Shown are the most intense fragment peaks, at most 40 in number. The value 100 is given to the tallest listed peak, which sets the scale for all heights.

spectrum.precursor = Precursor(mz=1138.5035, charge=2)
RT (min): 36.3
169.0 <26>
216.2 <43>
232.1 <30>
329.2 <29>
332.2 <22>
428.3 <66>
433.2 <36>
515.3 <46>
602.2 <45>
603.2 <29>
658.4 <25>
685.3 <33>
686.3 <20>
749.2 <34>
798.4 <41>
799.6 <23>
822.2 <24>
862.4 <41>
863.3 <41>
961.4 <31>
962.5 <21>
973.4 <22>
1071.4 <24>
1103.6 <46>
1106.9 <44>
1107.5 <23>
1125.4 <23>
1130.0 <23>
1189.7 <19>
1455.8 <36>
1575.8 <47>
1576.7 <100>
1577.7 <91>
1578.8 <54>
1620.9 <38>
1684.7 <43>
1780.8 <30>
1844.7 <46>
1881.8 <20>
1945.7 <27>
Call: APYTC(cam)GGDSDQYVLM(ox)SSPVGR
Match confidence: 0.99
Formula: C95H146N26O35S2
Theoretical neutral mass: 2274.9885 Da
Share of listed intensity explained: 34%
Bonds covered: 12 of 20
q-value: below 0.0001
Organism: Homo sapiens
Measured neutral mass: 2274.992 Da
Annotation:
* 232.1 = y2
* 428.3 = y4
* 515.3 = y5
* 602.2 = y6
* 749.2 = y7
* 862.4 = y8
* 961.4 = y9
* 973.4 = y18(2+)
* 169.0 = b2
* 332.2 = b3
* 433.2 = b4
* 822.2 = b8
* 1945.7 = b18
* 1107.5 = y10-17
* 962.5 = y9 isotope

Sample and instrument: Species listed for the study: Homo sapiens and Human coronavirus OC43. The enzyme used for digestion was trypsin. The fragmentation method was HCD, and the measurements were made on Orbitrap Fusion Lumos. Fragment m/z values are accurate only to about 0.5.